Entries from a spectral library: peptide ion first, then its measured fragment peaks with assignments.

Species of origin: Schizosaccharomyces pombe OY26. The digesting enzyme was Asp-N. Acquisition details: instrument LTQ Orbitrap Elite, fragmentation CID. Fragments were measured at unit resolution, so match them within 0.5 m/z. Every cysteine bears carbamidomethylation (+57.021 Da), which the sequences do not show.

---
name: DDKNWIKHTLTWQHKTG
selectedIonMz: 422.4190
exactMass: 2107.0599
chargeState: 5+
peak_list:
  147.96: 0.09
  187.03: 0.05
  231.04: 0.05  # b2+
  346.78: 0.07
  351.86: 0.09
  358.90: 0.07
  361.02: 0.10
  361.96: 0.05
  363.03: 0.07
  364.89: 0.06
  366.08: 0.05
  369.79: 0.17
  373.04: 0.15
  374.52: 0.05
  376.19: 0.06
  377.15: 0.12
  379.15: 0.10
  381.08: 0.11
  383.69: 0.08
  385.06: 0.08
  386.09: 0.10
  387.06: 0.14
  387.95: 0.07
  389.01: 0.15
  390.69: 0.11
  392.53: 0.32
  394.34: 0.05
  395.94: 0.93
  397.10: 0.05
  429.36: 0.19  # y7++
  434.18: 0.06
  440.25: 0.08
  442.28: 0.11  # y4+
  446.82: 0.08
  452.93: 0.07
  457.37: 0.05
  459.99: 0.06
  461.74: 0.15
  463.12: 0.06
  466.29: 0.30
  470.68: 0.20
  472.54: 0.07
  475.45: 0.10
  479.66: 0.13
  484.17: 0.07
  485.97: 0.11  # y8++
  490.56: 0.10
  492.36: 0.06
  493.17: 0.05
  494.67: 0.19
  499.01: 0.13
  500.15: 0.08
  502.33: 0.28
  507.75: 0.08
  510.49: 0.18
  519.01: 0.08
  536.47: 0.05  # y9++
  549.98: 0.12
  558.12: 0.12
  558.87: 1.00
  560.09: 0.08
  561.09: 0.07
  569.90: 0.06  # b9++
  596.02: 0.05
Confidence: confident

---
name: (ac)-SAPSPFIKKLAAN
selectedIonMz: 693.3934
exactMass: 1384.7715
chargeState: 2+
peak_list:
  435.14: 0.22
  449.43: 0.70
  492.76: 0.29
  501.41: 0.77  # y9++
  505.98: 0.70
  512.32: 0.22
  527.37: 0.31
  584.91: 0.64
  593.49: 0.91  # y11++
  619.77: 0.28
  627.32: 0.27
  628.97: 0.59  # y12++
  630.19: 0.23
  634.28: 0.59
  635.68: 0.37
  637.28: 0.22
  644.47: 0.40  # y6+
  651.17: 0.26
  655.60: 0.23
  657.17: 0.35
  658.19: 1.00
  659.37: 0.26
  660.38: 0.34
  661.77: 0.27
  663.56: 0.23
  664.35: 0.28
  665.25: 0.51
  712.51: 0.27
  715.30: 0.23
  729.01: 0.32
  731.89: 0.25
  740.71: 0.24
  747.70: 0.44
  752.90: 0.31
  757.70: 0.56  # y7+
  759.13: 0.33
  762.40: 0.23
  766.16: 0.24
  767.62: 0.31
  772.01: 0.35
  773.10: 0.36
  774.43: 0.24
  776.37: 0.42
  777.23: 0.47
  778.32: 0.22
  780.25: 0.27
  781.33: 0.25
  785.32: 0.71
  798.92: 0.50
  800.38: 0.23
  804.62: 0.37
  805.47: 0.41
  815.47: 0.25
  816.51: 0.27
  819.20: 0.35
  826.36: 0.23
  835.11: 0.27
  851.67: 0.23
  852.74: 0.26
  869.41: 0.39
  875.41: 0.22
  904.90: 0.25
  1001.56: 0.26  # y9+
  1068.42: 0.29
Confidence: confident

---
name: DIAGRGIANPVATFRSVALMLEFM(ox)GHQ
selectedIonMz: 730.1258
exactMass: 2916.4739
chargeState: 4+
peak_list:
  341.23: 0.09  # y3+
  439.19: 0.08  # y7++
  483.25: 0.13  # b10++
  488.28: 0.09  # y4+
  518.71: 0.08
  568.45: 0.12  # b12++
  599.62: 0.08
  613.30: 0.08
  619.31: 0.23
  620.23: 0.08
  635.33: 0.38  # y5+
  636.35: 0.09  # y5+ iso1
  662.73: 0.08
  681.23: 0.10
  683.27: 0.11  # b7+
  684.32: 0.28
  686.82: 0.09
  694.00: 0.10
  746.38: 0.08
  756.05: 0.08
  764.27: 0.24  # y6+
  765.24: 0.07  # y6+ iso1
  767.73: 0.10
  813.38: 0.09
  816.19: 0.07
  825.16: 0.07
  841.32: 0.07  # y14++
  847.52: 0.06
  848.52: 0.12
  851.62: 0.06  # b9-NH3+
  854.67: 0.12  # b17-H2O++ or y23+++
  859.83: 0.10
  860.58: 0.33
  861.48: 0.09
  863.84: 0.47  # b17++
  868.41: 0.22  # b9+
  869.41: 0.11  # b9+ iso1
  871.60: 0.07
  876.43: 0.17
  877.45: 0.16
  878.69: 0.09
  890.63: 0.07
  891.56: 0.10
  892.86: 0.18
  897.53: 0.40  # y25+++
  899.02: 0.45  # b18++
  899.97: 0.34
  918.74: 0.13
  924.45: 0.11
  925.15: 0.22
  927.40: 0.32  # y16++
  928.18: 0.52
  947.85: 0.09
  955.29: 0.15
  956.01: 0.91  # b19++
  1008.41: 0.08  # y8+
  1020.75: 0.13
  1021.53: 1.00  # b20++
  1025.93: 0.07  # y18++
  1028.86: 0.07
  1029.92: 0.16
  1078.02: 0.22  # b21++
  1142.18: 0.09  # b22++
  1143.13: 0.08
Confidence: confident

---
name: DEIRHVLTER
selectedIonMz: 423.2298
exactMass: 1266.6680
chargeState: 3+
peak_list:
  175.07: 0.17  # y1+
  181.06: 0.07
  185.22: 0.08
  217.22: 0.10
  245.09: 0.09  # b2+
  304.18: 0.06  # y2+
  309.17: 0.09  # y5++
  312.17: 0.18
  326.16: 0.27  # b5++
  327.10: 0.12
  328.96: 0.11
  342.04: 0.27
  361.21: 0.14
  361.93: 0.32
  373.11: 0.07
  375.90: 0.38  # b6++
  377.91: 0.12  # y6++
  379.07: 0.42
  385.12: 0.28
  387.11: 0.17
  388.17: 0.07
  394.05: 0.08
  395.16: 0.07
  397.00: 0.18
  446.80: 0.07  # y7-H2O++
  453.58: 0.07
  455.10: 0.11
  455.82: 0.19  # y7++
  456.58: 0.09
  458.76: 0.09
  460.06: 0.08
  461.43: 0.13
  463.44: 0.09
  466.67: 0.14
  468.41: 0.19
  471.17: 0.12
  473.92: 0.11
  475.71: 0.07
  477.47: 0.07
  482.88: 0.07  # b8++
  487.39: 0.11
  490.38: 0.07
  491.14: 0.13
  491.89: 0.08
  493.02: 0.10
  495.26: 0.21
  496.59: 0.10
  500.34: 0.10  # y4-H2O+
  501.13: 0.33
  503.79: 0.12
  512.43: 0.72  # y8++
  513.16: 0.19
  514.36: 0.14
  518.34: 1.00  # y4+
  519.34: 0.33  # y4+ iso1
  520.81: 0.19
  523.99: 0.22
  528.28: 0.14
  538.55: 0.07
  617.37: 0.16  # y5+
  618.37: 0.08  # y5+ iso1
  651.35: 0.52  # b5+
  652.30: 0.17  # b5+ iso1
  750.61: 0.06
Confidence: confident

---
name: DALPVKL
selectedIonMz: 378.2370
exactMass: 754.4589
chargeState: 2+
peak_list:
  159.04: 0.06  # a2+
  187.04: 0.15  # b2+
  228.59: 0.02
  254.15: 0.02
  255.10: 0.10
  260.15: 0.01
  272.28: 0.05  # a3+
  282.18: 0.02  # b3-H2O+
  285.23: 0.09  # y5++
  300.18: 0.39  # b3+
  301.12: 0.02
  325.31: 0.02
  350.22: 0.01
  351.14: 0.01
  407.83: 0.01
  455.26: 0.01
  456.32: 1.00  # y4+
  457.29: 0.11  # y4+ iso1
  496.33: 0.01  # b5+
  569.45: 0.15  # y5+
  570.43: 0.02  # y5+ iso1
  624.41: 0.01  # b6+
Confidence: confident

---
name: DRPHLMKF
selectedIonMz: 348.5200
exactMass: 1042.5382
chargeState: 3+
peak_list:
  103.03: 0.01
  110.13: 0.02  # imm. H
  120.00: 0.37  # imm. F
  121.13: 0.02
  128.98: 0.10
  129.94: 0.02
  147.08: 0.02
  166.00: 0.10  # y1+
  167.10: 0.02
  215.04: 0.02
  217.26: 0.02
  229.12: 0.04
  230.67: 0.04
  231.64: 0.02
  239.63: 0.61
  240.32: 0.08
  251.15: 0.02
  253.82: 0.29  # b4++
  255.09: 0.06  # b2-NH3+
  260.19: 0.05
  269.66: 0.06  # y4++
  271.08: 0.02
  272.11: 0.04  # b2+
  278.11: 0.04
  294.13: 0.05  # y2+
  295.17: 0.02
  296.17: 0.03
  299.39: 0.02
  300.20: 0.02
  304.44: 0.03
  310.31: 0.34  # b5++
  313.88: 0.02
  315.31: 0.04
  317.37: 0.01
  321.99: 0.02
  352.21: 0.02
  361.89: 0.02
  375.70: 0.09  # b6++
  376.49: 0.02
  379.31: 0.02
  382.30: 0.02
  384.50: 0.04
  386.92: 0.03  # y6++
  391.24: 0.13
  392.13: 0.03
  417.41: 0.03
  425.16: 0.09  # y3+
  426.22: 0.04  # y3+ iso1
  431.17: 0.03
  431.87: 0.02
  439.41: 0.02
  440.13: 0.16  # b7++
  446.65: 0.04
  448.94: 1.00
  449.99: 0.06
  506.24: 0.19  # b4+
  507.21: 0.05  # b4+ iso1
  528.30: 0.02
  538.29: 0.09  # y4+
  539.32: 0.03  # y4+ iso1
  619.35: 0.04  # b5+
  620.26: 0.02  # b5+ iso1
  750.32: 0.08  # b6+
  751.41: 0.05  # b6+ iso1
Confidence: confident